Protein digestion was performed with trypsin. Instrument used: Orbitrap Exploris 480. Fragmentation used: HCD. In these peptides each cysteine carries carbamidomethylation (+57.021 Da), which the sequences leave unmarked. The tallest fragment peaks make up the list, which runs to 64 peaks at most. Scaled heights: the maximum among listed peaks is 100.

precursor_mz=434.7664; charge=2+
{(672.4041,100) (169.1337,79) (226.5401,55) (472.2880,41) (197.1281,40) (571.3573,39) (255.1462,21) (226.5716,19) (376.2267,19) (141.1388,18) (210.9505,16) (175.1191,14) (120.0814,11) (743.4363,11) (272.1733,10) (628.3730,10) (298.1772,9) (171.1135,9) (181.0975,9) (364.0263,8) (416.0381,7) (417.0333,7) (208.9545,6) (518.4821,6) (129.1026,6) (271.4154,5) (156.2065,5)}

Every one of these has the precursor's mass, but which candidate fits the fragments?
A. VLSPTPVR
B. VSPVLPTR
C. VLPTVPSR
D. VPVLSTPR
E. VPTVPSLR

Choose E, VPTVPSLR. Ion matches (b and y): 2 for A, 1 for B, 1 for C, 4 for D and 6 for E.

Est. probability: 95%
Annotation: 175.1191 y(1); 472.2880 y(4); 571.3573 y(5); 672.4041 y(6); 197.1281 b(2); 298.1772 b(3); 376.2267 y(7)-H2O++; 169.1337 a(2)